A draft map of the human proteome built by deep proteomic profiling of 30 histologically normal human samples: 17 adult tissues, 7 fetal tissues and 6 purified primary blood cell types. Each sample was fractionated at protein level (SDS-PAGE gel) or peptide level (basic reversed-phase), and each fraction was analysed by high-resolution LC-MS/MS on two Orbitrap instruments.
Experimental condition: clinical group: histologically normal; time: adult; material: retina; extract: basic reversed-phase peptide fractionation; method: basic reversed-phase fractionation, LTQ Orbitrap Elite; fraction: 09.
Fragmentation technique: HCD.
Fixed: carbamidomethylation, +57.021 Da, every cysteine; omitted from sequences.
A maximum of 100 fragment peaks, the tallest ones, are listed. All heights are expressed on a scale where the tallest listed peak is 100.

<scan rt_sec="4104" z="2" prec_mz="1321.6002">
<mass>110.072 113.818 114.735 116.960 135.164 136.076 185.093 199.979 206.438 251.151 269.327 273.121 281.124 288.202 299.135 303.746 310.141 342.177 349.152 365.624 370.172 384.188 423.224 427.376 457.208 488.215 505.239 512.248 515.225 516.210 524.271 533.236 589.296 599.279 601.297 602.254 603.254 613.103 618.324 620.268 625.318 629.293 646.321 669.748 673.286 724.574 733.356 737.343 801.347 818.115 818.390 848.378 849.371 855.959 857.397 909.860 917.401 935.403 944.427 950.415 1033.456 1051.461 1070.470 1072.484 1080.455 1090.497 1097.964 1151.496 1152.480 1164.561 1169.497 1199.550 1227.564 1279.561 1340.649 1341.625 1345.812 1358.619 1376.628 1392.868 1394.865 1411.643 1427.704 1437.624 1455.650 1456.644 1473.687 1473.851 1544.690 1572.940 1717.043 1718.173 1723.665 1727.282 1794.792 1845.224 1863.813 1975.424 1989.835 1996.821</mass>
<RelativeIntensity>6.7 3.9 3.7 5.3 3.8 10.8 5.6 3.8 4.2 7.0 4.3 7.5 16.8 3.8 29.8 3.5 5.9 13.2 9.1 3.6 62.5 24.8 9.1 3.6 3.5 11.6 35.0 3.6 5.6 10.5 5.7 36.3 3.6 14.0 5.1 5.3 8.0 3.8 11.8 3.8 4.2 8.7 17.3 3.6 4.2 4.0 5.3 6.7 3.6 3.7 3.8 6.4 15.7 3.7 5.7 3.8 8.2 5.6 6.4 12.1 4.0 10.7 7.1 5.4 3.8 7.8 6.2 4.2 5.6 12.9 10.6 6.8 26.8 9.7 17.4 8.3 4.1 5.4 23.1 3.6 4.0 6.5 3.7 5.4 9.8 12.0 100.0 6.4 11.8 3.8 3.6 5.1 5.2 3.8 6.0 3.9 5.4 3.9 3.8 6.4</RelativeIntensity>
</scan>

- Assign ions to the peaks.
  y_3 +HLD (384.188) | y_4 +Q (512.248) | y_5 +S (599.279) | y_7 +SY (849.371) | y_8 +T (950.415) | y_9 +T (1051.461) | y_10 +I (1164.561) | y_11 +D (1279.561) | y_12 +P (1376.628) | y_13 +P (1473.687) | y_13²⁺ (737.343) | y_16 +SYA (1794.792) | b_2 +PS (185.093) | b_3 +N (299.135) | b_4 +A (370.172) | b_5 +Y (533.236) | b_6 +L (646.321) | b_7 +S (733.356) | b_8 +D (848.378) | b_9 +S (935.403) | b_11 +YA (1169.497) | y_9-H2O (1033.456) | y_12-H2O (1358.619) | y_13-H2O (1455.650) | y_13-NH3 (1456.644) | b_3-H2O (281.124) | b_5-H2O (515.225) | b_5-NH3 (516.210) | b_6-NH3 (629.293) | b_9-H2O (917.401) | b_10-H2O (1080.455) | b_11-H2O (1151.496) | b_11-NH3 (1152.480) | b_18-NH3 (1863.813) | a_4 (342.177) | a_5 (505.239) | a_6 (618.324) | int. HL (251.151) | int. SNA (273.121) | int. PPD (310.141) | int. NAY (349.152) | int. PPDI (423.224) | int. PPDIT (524.271) | int. PPDITT (625.318) | imm H (110.072) | imm Y (136.076)

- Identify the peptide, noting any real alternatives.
  PSNAYLSDSYAPPDITTSYSQHLD
Assignment confidence: 99%
Runners-up: none found

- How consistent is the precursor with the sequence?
  We calculate m/z 1321.5983, so the error is +1.5 ppm.

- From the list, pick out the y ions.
  y3, y4, y5, y7, y8, y9, y10, y11, y12, y13 and y16.

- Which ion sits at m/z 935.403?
  m/z: 935.403 | Ion: b_9 | Description: the first 9 residues (PSNAYLSDS), charge 1+

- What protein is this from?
  Disks large homolog 4 (DLG4, P78352), residues 246 to 269.